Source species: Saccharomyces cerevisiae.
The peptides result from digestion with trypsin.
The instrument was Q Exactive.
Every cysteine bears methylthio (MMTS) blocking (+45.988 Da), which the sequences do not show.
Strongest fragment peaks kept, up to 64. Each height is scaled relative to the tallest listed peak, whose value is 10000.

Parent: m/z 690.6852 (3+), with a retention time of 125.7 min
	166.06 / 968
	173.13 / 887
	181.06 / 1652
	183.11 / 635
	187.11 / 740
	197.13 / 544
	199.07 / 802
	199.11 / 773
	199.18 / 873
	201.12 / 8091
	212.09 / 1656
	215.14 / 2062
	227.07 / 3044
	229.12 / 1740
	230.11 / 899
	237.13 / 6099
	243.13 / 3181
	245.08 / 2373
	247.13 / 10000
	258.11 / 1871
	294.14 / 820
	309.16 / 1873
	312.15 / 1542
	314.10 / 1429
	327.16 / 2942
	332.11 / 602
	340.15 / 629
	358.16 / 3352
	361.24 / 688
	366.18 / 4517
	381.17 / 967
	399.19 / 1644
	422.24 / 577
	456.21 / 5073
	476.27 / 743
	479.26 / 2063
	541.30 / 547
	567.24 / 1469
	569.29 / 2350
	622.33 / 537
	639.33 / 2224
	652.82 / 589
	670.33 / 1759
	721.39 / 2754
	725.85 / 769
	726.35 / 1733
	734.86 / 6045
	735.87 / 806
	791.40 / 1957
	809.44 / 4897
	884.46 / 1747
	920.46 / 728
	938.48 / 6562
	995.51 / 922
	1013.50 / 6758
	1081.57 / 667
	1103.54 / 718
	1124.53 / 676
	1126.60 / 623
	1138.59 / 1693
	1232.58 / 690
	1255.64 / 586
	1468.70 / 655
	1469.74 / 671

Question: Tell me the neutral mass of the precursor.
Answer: Computed: 2069.034 Da. Method: (m/z − 1.00728) × 3.

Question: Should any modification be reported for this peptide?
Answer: Yes. Modification entry: a diglycine remnant of ubiquitin on K5.

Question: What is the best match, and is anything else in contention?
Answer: VHELK(gg)YEPTQEIIEDI, probable, 90%

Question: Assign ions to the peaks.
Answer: 199.11 [int PT], 215.14 [int EL-CO], 227.07 [int ED-H2O], 229.12 [y2-H2O], 230.11 [int TQ], 237.13 [b2], 243.13 [int EL], 245.08 [int ED], 247.13 [y2], 258.11 [int QE], 309.16 [int PTQ-H2O], 327.16 [int PTQ], 358.16 [y3-H2O], 366.18 [b3], 456.21 [int EPTQ], 479.26 [b4], 569.29 [int PTQEI], 622.33 [int HELK(gg)], 670.33 [b10++], 721.39 [b5], 725.85 [b11-H2O++], 734.86 [b11++], 791.40 [b12++], 884.46 [b6], 1013.50 [b7], 1468.70 [b11]

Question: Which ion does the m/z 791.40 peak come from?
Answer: The peak at m/z 791.40 is assigned to b12++, which represents the first 12 residues (VHELKYEPTQEI), charge 2+.